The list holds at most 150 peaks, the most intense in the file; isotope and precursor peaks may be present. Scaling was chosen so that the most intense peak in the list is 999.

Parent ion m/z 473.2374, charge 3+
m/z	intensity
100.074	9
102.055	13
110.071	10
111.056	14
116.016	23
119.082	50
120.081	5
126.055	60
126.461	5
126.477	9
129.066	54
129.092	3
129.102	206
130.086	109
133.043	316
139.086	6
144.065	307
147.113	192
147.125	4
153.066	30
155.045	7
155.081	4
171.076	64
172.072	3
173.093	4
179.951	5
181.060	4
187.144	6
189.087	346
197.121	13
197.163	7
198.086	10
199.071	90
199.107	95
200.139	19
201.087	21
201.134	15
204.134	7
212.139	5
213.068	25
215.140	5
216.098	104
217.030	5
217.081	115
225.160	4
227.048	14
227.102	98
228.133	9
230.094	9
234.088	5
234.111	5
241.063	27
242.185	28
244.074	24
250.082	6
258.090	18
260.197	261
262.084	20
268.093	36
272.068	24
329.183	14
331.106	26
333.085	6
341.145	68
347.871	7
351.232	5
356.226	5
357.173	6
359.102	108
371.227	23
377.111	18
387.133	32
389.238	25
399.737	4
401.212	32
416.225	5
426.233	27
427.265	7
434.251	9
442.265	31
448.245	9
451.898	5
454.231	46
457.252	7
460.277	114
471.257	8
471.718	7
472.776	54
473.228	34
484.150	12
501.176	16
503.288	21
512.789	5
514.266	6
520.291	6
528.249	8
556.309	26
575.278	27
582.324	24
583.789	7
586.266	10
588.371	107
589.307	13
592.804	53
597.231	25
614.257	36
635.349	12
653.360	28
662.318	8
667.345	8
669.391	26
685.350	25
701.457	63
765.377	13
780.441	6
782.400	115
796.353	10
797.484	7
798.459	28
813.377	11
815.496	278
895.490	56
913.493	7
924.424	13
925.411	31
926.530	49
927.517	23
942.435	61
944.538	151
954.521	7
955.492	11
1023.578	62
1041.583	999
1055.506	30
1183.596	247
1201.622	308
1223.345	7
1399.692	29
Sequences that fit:
1. DTC(+57.02)PENLKAELK (prob. 0.99)
Modifications: carbamidomethylation on C3 | Theoretical neutral mass: 1416.6919 Da | Mass error: -1.1 ppm | Matched intensity: 69% | Backbone bonds with an ion: 10 of 11 | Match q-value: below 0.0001 | Source protein: AB hydrolase-1 domain-containing protein (SMACR_04114, A0A8S8ZHP4) | Position in protein: 256-267 | Protein's organism: Sordaria macrospora | Precursor neutral mass: 1416.690 Da | Residues the ladder does not order: D1-T2
Assignments: [(102.06, "E immonium"), (129.10, "y(1)-H2O"), (130.09, "y(1)-NH3"), (133.04, "C(cam) immonium"), (147.11, "y(1)"), (173.09, "internal AE-CO"), (189.09, "a(2)"), (199.07, "b(2)-H2O"), (199.11, "internal PE-CO"), (200.14, "internal KA"), (201.09, "internal AE"), (217.08, "b(2)"), (227.10, "internal PE"), (228.13, "internal NL"), (230.09, "internal C(+57.02)P-CO"), (242.19, "y(2)-H2O"), (244.07, "internal TC(+57.02)-H2O"), (258.09, "internal C(+57.02)P"), (260.20, "y(2)"), (262.08, "internal TC(+57.02)"), (329.18, "internal KAE"), (341.15, "internal PEN"), (347.87, "y(9)+++"), (351.23, "y(6)++"), (356.23, "internal NLK"), (357.17, "internal ENL"), (359.10, "b(3)-H2O"), (371.23, "y(3)-H2O"), (377.11, "b(3)"), (387.13, "internal C(+57.02)PE"), (389.24, "y(3)"), (399.74, "y(7)-NH3++"), (401.21, "y(10)+++"), (427.27, "internal NLKA"), (442.27, "y(4)-H2O"), (454.23, "internal PENL"), (460.28, "y(4)"), (501.18, "internal C(+57.02)PEN"), (512.79, "y(9)-NH3++"), (582.32, "internal PENLK"), (588.37, "y(5)"), (592.80, "y(10)-NH3++"), (653.36, "internal PENLKA"), (701.46, "y(6)"), (797.48, "y(7)-H2O"), (815.50, "y(7)"), (926.53, "y(8)-H2O"), (927.52, "y(8)-NH3"), (944.54, "y(8)"), (1023.58, "y(9)-H2O"), (1041.58, "y(9)"), (1201.62, "y(10)")]

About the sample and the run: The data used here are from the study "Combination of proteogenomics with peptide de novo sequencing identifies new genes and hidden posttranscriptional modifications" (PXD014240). The sample was sourced from Sordaria macrospora. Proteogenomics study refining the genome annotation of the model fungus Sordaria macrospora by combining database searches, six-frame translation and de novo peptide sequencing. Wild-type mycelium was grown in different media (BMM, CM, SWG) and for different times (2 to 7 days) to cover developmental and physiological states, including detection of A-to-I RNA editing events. Sample conditions: strain: R19027 (wild type); genotype: wild type; genome: PRJNA391581; material: mycelium; time: 7 days; medium: BMM liquid medium; method: trypsin digestion, pH 8. Protease for the digest: trypsin.